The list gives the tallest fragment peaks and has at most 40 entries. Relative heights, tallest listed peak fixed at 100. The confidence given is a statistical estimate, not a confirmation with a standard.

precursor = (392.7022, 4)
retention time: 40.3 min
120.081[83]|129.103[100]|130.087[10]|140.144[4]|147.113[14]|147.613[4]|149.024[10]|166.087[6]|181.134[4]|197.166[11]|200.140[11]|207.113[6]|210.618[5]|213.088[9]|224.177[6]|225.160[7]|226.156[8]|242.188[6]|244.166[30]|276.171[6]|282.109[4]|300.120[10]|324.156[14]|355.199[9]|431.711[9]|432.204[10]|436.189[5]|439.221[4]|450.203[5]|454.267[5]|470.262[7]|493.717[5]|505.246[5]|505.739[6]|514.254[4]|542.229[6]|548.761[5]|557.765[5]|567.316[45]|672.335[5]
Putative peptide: no confident match

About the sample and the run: The sample derives from Homo sapiens. Recorded for this sample: strain: HEK293T; material: cells; genotype: Flag-YAP with HA-TAK1 overexpression; extract: anti-Flag immunoprecipitate (YAP). Digestion protease: trypsin. Spectra were recorded on LTQ Orbitrap Elite using HCD fragmentation.